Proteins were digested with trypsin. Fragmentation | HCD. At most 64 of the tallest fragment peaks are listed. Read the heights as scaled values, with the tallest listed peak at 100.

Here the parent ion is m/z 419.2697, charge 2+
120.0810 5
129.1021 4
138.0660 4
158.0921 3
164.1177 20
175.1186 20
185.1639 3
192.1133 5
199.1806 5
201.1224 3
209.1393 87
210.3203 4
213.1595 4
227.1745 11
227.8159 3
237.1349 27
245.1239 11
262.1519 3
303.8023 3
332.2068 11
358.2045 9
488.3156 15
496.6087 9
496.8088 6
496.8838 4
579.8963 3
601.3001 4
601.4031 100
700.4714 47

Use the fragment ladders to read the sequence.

From precursor m/z 419.2697 and charge 2+, the neutral mass comes to 836.525 Da.

Series: y; read from: C-terminus; start: water plus a proton (19.018):
y1 175.1186: +156.1008 = R
y2 262.1519: +87.0333 = S
y4 488.3156: +226.1637 = a mass that would fit L/I + L/I
y5 601.4031: +113.0875 = L/I
y6 700.4714: +99.0683 = V
Between the last y ion and the whole peptide (MH+): 137.06 = H

Putting the steps together: HVL[gap 226.1637]SR. This is not a full sequence. Mass does not tell L from I, so L stands for either.

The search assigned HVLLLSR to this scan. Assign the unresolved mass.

LL accounts for the 226.1637 gap (calc. 226.168).
Its calculated mass is 836.523 Da, and the precursor gives 836.525.

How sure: very strong, 99%
Annotated peaks:
| m/z | ion |
|---|---|
| 158.0921 | y1-NH3 |
| 175.1186 | y1 |
| 185.1639 | VL-CO internal |
| 199.1806 | LL-CO internal |
| 201.1224 | LS internal |
| 209.1393 | a2 |
| 213.1595 | VL internal |
| 227.1745 | LL internal |
| 237.1349 | b2 |
| 245.1239 | y2-NH3 |
| 262.1519 | y2 |
| 358.2045 | y3-NH3 |
| 488.3156 | y4 |
| 601.4031 | y5 |
| 700.4714 | y6 |